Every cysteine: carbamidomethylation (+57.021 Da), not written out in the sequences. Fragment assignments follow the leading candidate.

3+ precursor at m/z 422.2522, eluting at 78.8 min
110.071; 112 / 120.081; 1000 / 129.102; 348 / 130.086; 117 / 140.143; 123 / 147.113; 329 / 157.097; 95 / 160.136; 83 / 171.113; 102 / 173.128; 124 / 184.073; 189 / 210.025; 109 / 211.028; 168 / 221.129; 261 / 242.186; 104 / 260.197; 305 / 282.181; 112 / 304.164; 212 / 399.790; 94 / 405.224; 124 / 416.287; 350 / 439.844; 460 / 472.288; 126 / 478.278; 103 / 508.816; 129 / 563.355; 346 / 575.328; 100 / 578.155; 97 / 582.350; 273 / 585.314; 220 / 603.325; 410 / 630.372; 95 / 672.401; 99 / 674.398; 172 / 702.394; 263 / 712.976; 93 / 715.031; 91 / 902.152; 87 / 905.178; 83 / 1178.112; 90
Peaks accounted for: immonium F at 120.081 | y1-H2O at 129.102 | y1-NH3 at 130.086 | y1 at 147.113 | int. GV at 157.097 | a2 at 221.129 | y2-H2O at 242.186 | y2 at 260.197 | y5^2+ at 282.181 | int. VFG at 304.164 | b3 at 405.224 | y4 at 416.287 | y9^2+ at 508.816 | y5 at 563.355 | a5 at 575.328 | y10^2+ at 582.350 | b5-H2O at 585.314 | b5 at 603.325 | a6 at 674.398 | b6 at 702.394
Top hit: TFRPTVFGVLK [confident, 99%]
PTMs: none
Molecular formula: C61H97N15O14
Monoisotopic mass: 1263.7339 Da
Backbone bonds with an ion: 8 of 10
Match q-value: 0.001
Protein: histidine kinase (A0A0F7SQS6)
Location: 995-1005
Organism: Phaffia rhodozyma
Measured neutral mass: 1263.735 Da
Peptide ends: one end was not made by the enzyme
Order taken from the database: P4-T5, G8-V9

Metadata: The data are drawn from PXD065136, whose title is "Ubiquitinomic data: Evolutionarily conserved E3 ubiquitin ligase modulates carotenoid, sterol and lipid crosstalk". The sample analysed here came from Phaffia rhodozyma. Sample conditions: strain: CBS 6938; genotype: wild type; material: cells; time: 12 h culture; extract: K-ε-GG ubiquitin remnant peptide enrichment. Cleavage enzyme: trypsin. The peptide ions were fragmented by HCD; the mass spectrometer was Q Exactive HF-X.